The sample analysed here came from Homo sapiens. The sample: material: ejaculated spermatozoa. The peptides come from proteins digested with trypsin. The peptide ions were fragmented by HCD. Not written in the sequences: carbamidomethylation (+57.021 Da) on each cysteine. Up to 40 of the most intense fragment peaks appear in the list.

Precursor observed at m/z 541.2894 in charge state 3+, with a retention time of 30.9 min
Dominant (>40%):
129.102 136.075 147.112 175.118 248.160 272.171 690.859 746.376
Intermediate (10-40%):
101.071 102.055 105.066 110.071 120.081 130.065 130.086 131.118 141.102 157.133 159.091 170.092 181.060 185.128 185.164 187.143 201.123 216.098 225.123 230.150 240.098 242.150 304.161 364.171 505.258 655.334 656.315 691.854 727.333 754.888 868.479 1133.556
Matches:
* IQALDRGTAQ[Deamidated]YGVTK	fairly confident, 90%
Elemental formula: C70H116N20O24; Calculated mass: 1620.8471 Da; Precursor mass error: -0.5 ppm; Intensity explained: 54%; Backbone bonds with an ion: 5 of 14; Organism: Homo sapiens; Measured neutral mass: 1620.846 Da
Interpreted peaks: 101.071 immonium Q, 129.102 y(1)-H2O, 130.086 y(1)-NH3, 136.075 immonium Y, 147.112 y(1), 157.133 int AL-CO, 185.128 int AL, 201.123 int VT, 225.123 b(2)-NH3, 230.150 y(2)-H2O, 242.150 b(2), 248.160 y(2), 655.334 y(12)++, 690.859 y(13)++, 746.376 y(14)-NH3++, 754.888 y(14)++